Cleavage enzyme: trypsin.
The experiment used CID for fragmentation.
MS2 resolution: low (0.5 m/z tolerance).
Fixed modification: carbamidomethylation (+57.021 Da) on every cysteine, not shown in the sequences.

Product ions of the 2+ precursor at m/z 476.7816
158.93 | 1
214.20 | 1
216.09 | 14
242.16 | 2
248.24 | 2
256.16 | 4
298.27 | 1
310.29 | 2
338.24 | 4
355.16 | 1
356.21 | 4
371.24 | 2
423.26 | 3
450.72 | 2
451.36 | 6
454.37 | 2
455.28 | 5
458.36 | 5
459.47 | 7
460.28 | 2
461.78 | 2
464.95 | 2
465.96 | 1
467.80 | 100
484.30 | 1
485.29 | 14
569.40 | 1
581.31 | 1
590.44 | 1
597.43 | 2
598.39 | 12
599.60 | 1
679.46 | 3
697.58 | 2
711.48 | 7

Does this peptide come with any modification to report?
Yes. The peptide carries the following: a heavy SILAC label on K8.

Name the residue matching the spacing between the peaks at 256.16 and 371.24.
Gap: 115.08 | Match: aspartate (D) | Residue mass: 115.03

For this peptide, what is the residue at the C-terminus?
Lysine (K)

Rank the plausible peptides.
QLIINDTK(+8.01)
Match confidence: 0.99

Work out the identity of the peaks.
242.16	b2
256.16	y2
338.24	b3-NH3
356.21	y6(2+)
371.24	y3
451.36	b4-NH3
467.80	p-H2O(2+)
485.29	y4
598.39	y5
679.46	b6-H2O
697.58	b6
711.48	y6

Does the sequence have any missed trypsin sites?
Missed cleavages: none.

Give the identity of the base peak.
The identity of the m/z 467.80 peak is p-H2O(2+): the whole peptide after loss of water.

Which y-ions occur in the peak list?
y2, y3, y4, y5 and y6.

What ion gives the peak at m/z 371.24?
That peak, m/z 371.24, is y3: the last 3 residues (DTK), charge 1+.